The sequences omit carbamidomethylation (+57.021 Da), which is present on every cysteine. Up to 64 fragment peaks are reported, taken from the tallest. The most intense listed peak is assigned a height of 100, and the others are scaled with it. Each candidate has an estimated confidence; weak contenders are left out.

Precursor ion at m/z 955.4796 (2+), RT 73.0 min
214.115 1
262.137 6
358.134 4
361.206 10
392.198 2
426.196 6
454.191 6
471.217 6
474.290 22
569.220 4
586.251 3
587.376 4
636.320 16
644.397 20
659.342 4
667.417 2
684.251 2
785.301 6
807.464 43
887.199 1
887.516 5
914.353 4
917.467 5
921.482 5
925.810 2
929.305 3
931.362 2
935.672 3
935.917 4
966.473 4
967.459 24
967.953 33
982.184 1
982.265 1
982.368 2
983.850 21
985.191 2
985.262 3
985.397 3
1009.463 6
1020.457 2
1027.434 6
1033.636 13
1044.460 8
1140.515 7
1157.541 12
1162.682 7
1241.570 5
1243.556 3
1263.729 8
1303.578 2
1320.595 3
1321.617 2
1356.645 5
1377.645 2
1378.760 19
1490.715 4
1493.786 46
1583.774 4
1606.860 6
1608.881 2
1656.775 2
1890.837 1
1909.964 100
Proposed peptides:
#1 NVINLIDEDNFVDYVK, very likely, 90%
Elemental formula: C86H132N20O29 | Precursor mass error: -1.2 ppm | Intensity explained: 20% | Backbone bonds with an ion: 4 of 15 | Neutral mass: 1908.945 Da | Order not fixed by the main ion series: N1-V2, N4-L5, D7-K16
Annotated peaks:
214.115  b2
667.417  b6
1243.556  y10
1356.645  y11
1583.774  y13
1909.964  parent

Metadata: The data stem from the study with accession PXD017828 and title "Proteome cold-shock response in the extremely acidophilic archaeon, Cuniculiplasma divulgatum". The sample comes from Cuniculiplasma divulgatum. Sample conditions: strain: S5 (JCM 30642T); material: cells; medium: modified DSMZ medium 88. The peptides come from proteins digested with trypsin.